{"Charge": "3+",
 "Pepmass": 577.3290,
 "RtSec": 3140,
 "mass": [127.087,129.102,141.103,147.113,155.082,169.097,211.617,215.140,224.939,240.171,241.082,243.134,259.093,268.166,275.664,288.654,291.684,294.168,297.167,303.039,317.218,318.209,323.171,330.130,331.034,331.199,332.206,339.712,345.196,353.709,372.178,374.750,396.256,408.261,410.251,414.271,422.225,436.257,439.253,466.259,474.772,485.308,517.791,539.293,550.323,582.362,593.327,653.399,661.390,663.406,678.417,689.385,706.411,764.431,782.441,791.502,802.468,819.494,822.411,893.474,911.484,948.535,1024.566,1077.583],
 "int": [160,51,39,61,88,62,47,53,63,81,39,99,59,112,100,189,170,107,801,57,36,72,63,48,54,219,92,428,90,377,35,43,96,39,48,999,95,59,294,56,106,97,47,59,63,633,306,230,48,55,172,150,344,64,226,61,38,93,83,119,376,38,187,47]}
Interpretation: RHQK(carb)IIEEAPAPGIK
Posterior probability: 90%
Elemental formula: C76H128N24O22
Calculated mass: 1728.9635 Da
Explained intensity: 79%
Cleavages seen: 12 of 14
Order taken from the database: R1-H2, G13-I14
Ions assigned:
127.09	internal PG-CO
129.10	y1-H2O
141.10	internal AP-CO
147.11	y1
155.08	internal PG
169.10	internal AP
211.62	b3²⁺
215.14	internal IE-CO
241.08	internal EE-H2O
243.13	internal IE
259.09	internal EE
268.17	internal PGI
288.65	b4-NH3²⁺
291.68	y6²⁺
294.17	b2
297.17	b4²⁺
317.22	y3
323.17	internal PAPG
330.13	internal EEA
345.20	b5-NH3²⁺
353.71	b5²⁺
372.18	internal IEE
410.25	b6²⁺
414.27	y4
422.23	b3
436.26	internal PAPGI
466.26	b7-NH3²⁺
474.77	b7²⁺
485.31	y5
539.29	b8²⁺
582.36	y6
593.33	b4
653.40	y7
678.42	a5
689.39	b5-NH3
706.41	b5
764.43	y8-H2O
782.44	y8
791.50	a6
802.47	b6-NH3
819.49	b6
893.47	y9-H2O
911.48	y9
948.54	b7
1024.57	y10
1077.58	b8

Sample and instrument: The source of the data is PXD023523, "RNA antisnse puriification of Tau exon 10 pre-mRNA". Material from Homo sapiens was analysed. Recorded for this sample: strain: SH-SY5Y; material: cells; genotype: stably expressing Tau minigene; treatment: Tau minigene pre-mRNA probe pull-down; extract: RNA antisense purification after UV crosslinking. The peptides come from proteins digested with trypsin. Instrument: Q Exactive HF; fragmentation: HCD.